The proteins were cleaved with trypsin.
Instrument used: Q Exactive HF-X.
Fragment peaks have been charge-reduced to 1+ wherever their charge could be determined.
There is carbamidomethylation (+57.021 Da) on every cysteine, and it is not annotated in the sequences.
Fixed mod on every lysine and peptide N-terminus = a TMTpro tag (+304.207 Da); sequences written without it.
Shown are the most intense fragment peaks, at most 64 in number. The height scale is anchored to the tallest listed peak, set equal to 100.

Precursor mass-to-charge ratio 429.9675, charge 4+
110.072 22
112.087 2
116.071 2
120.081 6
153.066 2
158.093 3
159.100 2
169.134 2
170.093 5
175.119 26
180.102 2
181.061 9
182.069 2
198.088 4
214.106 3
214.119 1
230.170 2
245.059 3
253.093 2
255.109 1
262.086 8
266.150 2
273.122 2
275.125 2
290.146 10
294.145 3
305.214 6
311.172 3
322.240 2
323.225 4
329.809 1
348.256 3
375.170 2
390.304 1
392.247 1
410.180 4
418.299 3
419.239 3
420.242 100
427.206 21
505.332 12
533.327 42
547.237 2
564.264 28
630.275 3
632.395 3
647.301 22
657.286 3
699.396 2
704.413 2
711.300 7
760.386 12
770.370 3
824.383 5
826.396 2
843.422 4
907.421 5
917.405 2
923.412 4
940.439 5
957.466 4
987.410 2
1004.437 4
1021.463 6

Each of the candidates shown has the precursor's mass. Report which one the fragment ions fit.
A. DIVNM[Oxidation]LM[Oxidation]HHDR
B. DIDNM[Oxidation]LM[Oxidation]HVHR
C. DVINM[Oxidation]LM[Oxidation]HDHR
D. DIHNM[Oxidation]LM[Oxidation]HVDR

Answer: A

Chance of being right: 99%
Assigned peaks: y1 (175.119); y2 (290.146); y3 (427.206); y3++ (214.106); y4 (564.264); y5 (711.300); y6 (824.383); b1 (420.242); b2 (533.327); b3 (632.395); y1-NH3 (158.093); y2-NH3 (273.122); y3-NH3 (410.180); y4-NH3 (547.237); y5-CH4SO (647.301); y6-CH4SO (760.386); y7-CH4SO (907.421); y8-CH4SO (1021.463); a1 (392.247); a2 (505.332); internal VN (214.119); internal HD (253.093); internal NM[Oxidation] (262.086); internal HH (275.125); internal NM[Oxidation]L (375.170); imm H (110.072); imm R-NH3 (112.087); cleaved tag (305.214)